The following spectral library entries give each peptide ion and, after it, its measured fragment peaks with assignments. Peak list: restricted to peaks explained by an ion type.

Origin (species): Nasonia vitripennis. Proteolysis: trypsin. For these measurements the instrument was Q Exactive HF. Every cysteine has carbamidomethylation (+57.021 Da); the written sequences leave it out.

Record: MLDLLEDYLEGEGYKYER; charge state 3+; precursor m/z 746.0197
peak 175.119 / 33 = y1
peak 199.180 / 19 = int(LL-CO)
peak 201.123 / 26 = int(LD-CO)
peak 215.139 / 24 = int(LE-CO)
peak 217.136 / 100 = a2
peak 227.175 / 13 = int(LL)
peak 229.118 / 30 = int(LD)
peak 243.133 / 30 = int(LE)
peak 245.131 / 27 = b2
peak 342.200 / 21 = int(LDL)
peak 358.160 / 14 = int(LED)
peak 360.157 / 60 = b3
peak 467.222 / 13 = y3
peak 473.243 / 10 = b4
peak 595.321 / 14 = y4
peak 622.293 / 15 = y10^2+
peak 703.834 / 20 = y11^2+
peak 761.342 / 23 = y12^2+
peak 815.404 / 27 = y6
peak 817.364 / 11 = y13-NH3^2+
peak 825.865 / 34 = y13^2+
peak 882.404 / 34 = y14^2+
peak 938.947 / 11 = y15^2+
peak 944.441 / 10 = y7
peak 996.470 / 30 = y16^2+
peak 1001.466 / 64 = y8
peak 1130.512 / 48 = y9
peak 1243.590 / 27 = y10
peak 1406.658 / 11 = y11
peak 1521.686 / 12 = y12
peak 1650.732 / 10 = y13
Reliability: 0.99